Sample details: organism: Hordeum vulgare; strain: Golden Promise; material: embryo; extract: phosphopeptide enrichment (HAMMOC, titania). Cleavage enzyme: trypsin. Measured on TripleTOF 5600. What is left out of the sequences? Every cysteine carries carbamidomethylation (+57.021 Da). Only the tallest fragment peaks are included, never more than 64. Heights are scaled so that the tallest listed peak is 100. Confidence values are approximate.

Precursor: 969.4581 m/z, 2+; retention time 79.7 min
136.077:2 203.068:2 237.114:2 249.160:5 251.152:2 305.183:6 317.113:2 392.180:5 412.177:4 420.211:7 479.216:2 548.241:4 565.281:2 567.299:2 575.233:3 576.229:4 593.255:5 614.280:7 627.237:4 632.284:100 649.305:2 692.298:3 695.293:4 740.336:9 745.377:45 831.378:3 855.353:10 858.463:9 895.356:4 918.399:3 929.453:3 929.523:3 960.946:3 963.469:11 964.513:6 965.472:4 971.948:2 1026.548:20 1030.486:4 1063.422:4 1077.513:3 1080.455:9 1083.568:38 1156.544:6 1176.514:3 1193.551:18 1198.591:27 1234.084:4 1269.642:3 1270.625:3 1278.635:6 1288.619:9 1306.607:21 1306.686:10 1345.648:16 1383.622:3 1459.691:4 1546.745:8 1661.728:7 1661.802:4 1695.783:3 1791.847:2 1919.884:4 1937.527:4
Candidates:
  YIDSNFDGPALLPDDSAK (confident)
Molecular formula: C86H128N20O31
Explained intensity: 76%
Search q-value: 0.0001
Peak identities:
y3: 305.183
y4: 420.211
y6: 632.284
y7: 745.377
y8: 858.463
y10: 1026.548
y11: 1083.568
y12: 1198.591
y13: 1345.648
y14: 1459.691
y15: 1546.745
y16++: 831.378
b3: 392.180
b4: 479.216
b5: 593.255
b6: 740.336
b7: 855.353
b10: 1080.455
b11: 1193.551
b12: 1306.607
y6-H2O: 614.280
b5-NH3: 576.229
b8-NH3: 895.356
b10-NH3: 1063.422
b11-NH3: 1176.514
b12-H2O: 1288.619
a2: 249.160
a12: 1278.635
parent-NH3++: 960.946
int DS: 203.068
Y immonium: 136.077